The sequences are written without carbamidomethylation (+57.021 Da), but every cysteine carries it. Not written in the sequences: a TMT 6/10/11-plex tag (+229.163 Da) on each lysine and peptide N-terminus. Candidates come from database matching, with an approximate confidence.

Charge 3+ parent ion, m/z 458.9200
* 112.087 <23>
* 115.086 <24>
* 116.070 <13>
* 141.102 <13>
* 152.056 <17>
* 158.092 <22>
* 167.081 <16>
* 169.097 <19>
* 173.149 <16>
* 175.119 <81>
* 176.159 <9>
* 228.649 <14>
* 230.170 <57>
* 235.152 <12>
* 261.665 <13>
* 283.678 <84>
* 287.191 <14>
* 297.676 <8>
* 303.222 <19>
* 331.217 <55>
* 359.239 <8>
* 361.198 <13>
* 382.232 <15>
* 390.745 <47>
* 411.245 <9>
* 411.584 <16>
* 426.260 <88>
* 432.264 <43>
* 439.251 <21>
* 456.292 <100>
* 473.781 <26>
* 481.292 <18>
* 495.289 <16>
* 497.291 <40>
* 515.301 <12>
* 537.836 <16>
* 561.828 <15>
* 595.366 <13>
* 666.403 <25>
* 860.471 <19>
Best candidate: TPS(ph)PARPALR (prob. 99%)
Modifications: phosphorylation on S3 | Elemental formula: C54[13C]4H101N17[15N]O18P | Error: -0.1 ppm | Cleavages seen: 5 of 9 | Protein: DNA replication factor Cdt1 (CDT1, Q9H211) | Location: 29-38 | Measured neutral mass: 1373.738 Da | Order not shown by the fragments: P2-S3, P4-R6, A8-L9
Interpreted peaks:
* 112.087 <23> [imm R-17]
* 115.086 <24> [?]
* 116.070 <13> [?]
* 141.102 <13> [internal PA-28]
* 152.056 <17> [?]
* 158.092 <22> [y1-17]
* 167.081 <16> [?]
* 169.097 <19> [internal PA]
* 173.149 <16> [?]
* 175.119 <81> [y1]
* 176.159 <9> [?]
* 228.649 <14> [y4^2]
* 230.170 <57> [whole tag]
* 235.152 <12> [?]
* 261.665 <13> [?]
* 283.678 <84> [?]
* 287.191 <14> [?]
* 297.676 <8> [?]
* 303.222 <19> [a1]
* 331.217 <55> [b1]
* 359.239 <8> [y3]
* 361.198 <13> [?]
* 382.232 <15> [y7-17^2]
* 390.745 <47> [y7^2]
* 411.245 <9> [b6-98^2]
* 411.584 <16> [?]
* 426.260 <88> [p-98^3]
* 432.264 <43> [?]
* 439.251 <21> [?]
* 456.292 <100> [y4]
* 473.781 <26> [y9-98^2]
* 481.292 <18> [?]
* 495.289 <16> [b8-98^2]
* 497.291 <40> [b3-98]
* 515.301 <12> [?]
* 537.836 <16> [?]
* 561.828 <15> [?]
* 595.366 <13> [y5-17]
* 666.403 <25> [y6-17]
* 860.471 <19> [?]

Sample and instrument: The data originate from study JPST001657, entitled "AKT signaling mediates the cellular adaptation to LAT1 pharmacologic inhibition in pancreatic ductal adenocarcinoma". The origin of the sample is Homo sapiens. The digestion used trypsin. Mass spectrometer: Q Exactive.